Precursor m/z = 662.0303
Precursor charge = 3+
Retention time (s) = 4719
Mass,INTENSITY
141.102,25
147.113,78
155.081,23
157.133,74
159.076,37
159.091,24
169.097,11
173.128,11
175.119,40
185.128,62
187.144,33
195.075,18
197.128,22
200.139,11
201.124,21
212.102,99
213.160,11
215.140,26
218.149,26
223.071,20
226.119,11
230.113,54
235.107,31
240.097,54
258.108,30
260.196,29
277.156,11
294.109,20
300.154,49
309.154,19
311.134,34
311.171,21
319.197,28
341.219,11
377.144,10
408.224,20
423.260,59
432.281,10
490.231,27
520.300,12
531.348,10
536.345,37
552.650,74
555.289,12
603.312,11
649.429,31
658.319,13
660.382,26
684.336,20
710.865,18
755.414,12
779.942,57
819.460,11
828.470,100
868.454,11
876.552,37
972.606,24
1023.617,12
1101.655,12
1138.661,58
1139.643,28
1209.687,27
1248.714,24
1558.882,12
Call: E(cam)AAPPNVFEALKEVLTAK
P(correct): 0.50
Competing matches: (cam)-EAAPPNVFEALKEVLTAK (prob. 0.20); other (prob. 0.30)
The fragments leave the site open.
Observed mass: 1983.069 Da
Annotated peaks for the leading candidate: y1 = 147.11 | a1 = 159.08 | y2-H2O = 200.14 | y2-NH3 = 201.12 | y2 = 218.15 | a2 = 230.11 | b2-H2O = 240.10 | b2 = 258.11 | int(PPN) = 309.15 | b3-H2O = 311.13 | int(PNV) = 311.17 | y3 = 319.20 | int(PPNV) = 408.22 | y4 = 432.28 | int(NVFE) = 490.23 | y5 = 531.35 | y15+++ = 552.65 | int(PPNVF) = 555.29 | int(PNVFEA) = 658.32 | int(PPNVFE) = 684.34 | y14++ = 779.94 | y15-H2O++ = 819.46 | y15++ = 828.47 | y9 = 972.61 | y10 = 1101.66 | y11 = 1248.71 | y14 = 1558.88

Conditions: Sample origin: Phaeodactylum tricornutum. Recorded for this sample: material: cells. Protein cleavage by trypsin. Acquisition instrument: Q Exactive Plus.